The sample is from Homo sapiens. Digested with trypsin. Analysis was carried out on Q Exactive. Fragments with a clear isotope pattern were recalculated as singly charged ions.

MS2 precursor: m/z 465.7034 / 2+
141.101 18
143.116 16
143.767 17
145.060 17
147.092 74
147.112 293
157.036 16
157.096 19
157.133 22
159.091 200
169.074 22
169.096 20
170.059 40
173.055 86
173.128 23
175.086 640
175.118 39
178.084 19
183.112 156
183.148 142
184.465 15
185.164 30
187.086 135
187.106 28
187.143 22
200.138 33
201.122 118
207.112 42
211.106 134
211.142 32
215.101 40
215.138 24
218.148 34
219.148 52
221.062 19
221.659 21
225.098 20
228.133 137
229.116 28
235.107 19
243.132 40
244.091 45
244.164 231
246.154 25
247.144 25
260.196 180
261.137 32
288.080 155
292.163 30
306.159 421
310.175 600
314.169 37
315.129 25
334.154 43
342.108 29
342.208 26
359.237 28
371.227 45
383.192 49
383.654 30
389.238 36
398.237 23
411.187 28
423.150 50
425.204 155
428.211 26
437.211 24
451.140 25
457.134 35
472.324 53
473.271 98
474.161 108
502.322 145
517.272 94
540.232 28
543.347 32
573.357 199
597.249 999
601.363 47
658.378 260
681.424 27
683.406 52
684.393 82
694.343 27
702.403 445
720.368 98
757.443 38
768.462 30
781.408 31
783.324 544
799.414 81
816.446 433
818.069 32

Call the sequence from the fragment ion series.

At charge 2+, a precursor m/z of 465.7034 gives a neutral mass of 929.392 Da.

For the y series, read from the C-terminus and start from water plus a proton (19.018):
y1 147.112: +128.094 = K
y2 310.175: +163.063 = Y
y3 425.204: +115.029 = D
y4 540.232: +115.028 = D
y5 597.249: +57.017 = G
y6 783.324: +186.075 = W
End of the y ladder to MH+: 147.08 = F

Answer: the peptide is FWGDDYK, with calculated mass 929.392 Da.

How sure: 99%
Fragment assignments:
597.249 → y5
310.175 → y2
783.324 → y6
306.159 → a2
147.112 → y1
159.091 → imm(W)
425.204 → y3
288.080 → int GDD
474.161 → int WGDD
334.154 → b2
383.654 → y6-NH3++
292.163 → y2-H2O
540.232 → y4
451.140 → int GDDY